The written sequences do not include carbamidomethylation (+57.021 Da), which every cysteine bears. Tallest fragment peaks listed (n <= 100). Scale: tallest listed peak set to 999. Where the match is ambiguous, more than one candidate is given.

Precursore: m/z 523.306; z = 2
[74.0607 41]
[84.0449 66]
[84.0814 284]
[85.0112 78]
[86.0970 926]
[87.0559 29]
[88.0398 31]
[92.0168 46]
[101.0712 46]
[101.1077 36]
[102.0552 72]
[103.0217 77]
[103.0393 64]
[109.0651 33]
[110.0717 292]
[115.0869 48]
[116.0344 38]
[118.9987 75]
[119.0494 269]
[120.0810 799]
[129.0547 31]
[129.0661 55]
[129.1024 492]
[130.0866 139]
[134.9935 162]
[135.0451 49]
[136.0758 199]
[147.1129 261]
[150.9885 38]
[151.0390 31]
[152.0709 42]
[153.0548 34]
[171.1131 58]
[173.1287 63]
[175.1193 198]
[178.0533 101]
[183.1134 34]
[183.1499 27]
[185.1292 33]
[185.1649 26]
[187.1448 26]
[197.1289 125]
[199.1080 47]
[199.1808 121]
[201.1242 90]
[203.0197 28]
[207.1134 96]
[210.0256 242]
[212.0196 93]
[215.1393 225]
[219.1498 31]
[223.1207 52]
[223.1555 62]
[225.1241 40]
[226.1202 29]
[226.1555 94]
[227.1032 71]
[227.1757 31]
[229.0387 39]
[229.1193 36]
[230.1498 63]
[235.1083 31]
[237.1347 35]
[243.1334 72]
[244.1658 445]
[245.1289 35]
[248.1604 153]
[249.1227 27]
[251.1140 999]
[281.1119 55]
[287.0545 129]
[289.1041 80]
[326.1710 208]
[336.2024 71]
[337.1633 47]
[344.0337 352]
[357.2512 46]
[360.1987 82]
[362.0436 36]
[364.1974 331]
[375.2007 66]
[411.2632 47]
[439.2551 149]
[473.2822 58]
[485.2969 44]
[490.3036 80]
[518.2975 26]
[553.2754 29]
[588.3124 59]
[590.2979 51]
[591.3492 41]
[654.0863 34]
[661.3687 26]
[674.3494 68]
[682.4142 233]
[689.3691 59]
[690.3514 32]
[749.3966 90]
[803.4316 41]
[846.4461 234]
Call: (ac)-AHIPEVLPK
Est. probability: 99%
Modifications: acetylation on the N-terminus | Calculated monoisotopic mass: 1044.5968 Da | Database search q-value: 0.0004 | Source protein: Serine palmitoyltransferase 1 (LCB1, P25045) | Neutral mass: 1044.597 Da | Order not shown by the fragments: A1-H2, P4-E5
Fragment matches:
84.0449,imm(E-H2O)
84.0814,imm(K-NH3)
86.0970,imm(L/I)
101.1077,imm(K)
102.0552,imm(E)
110.0717,imm(H)
129.1024,y(1)-H2O
130.0866,y(1)-NH3
147.1129,y(1)
223.1207,a(2)
226.1555,y(2)-H2O
244.1658,y(2)
251.1140,b(2)
326.1710,internal-PEV
336.2024,a(3)
357.2512,y(3)
364.1974,b(3)
439.2551,internal-IPEV
590.2979,b(5)
661.3687,a(6)
682.4142,y(6)
689.3691,b(6)

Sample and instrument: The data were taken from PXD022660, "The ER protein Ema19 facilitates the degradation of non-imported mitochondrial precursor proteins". Organisms in this study: Chlamydomonas reinhardtii and Saccharomyces cerevisiae. The sample: material: cell lysate; medium: full medium with 2% glucose; extract: GFP-Trap co-immunoprecipitation, on-bead tryptic digest. The proteins were cleaved with trypsin. MS/MS acquired on Q Exactive HF. Fragments with a clear isotope pattern were recalculated as singly charged ions.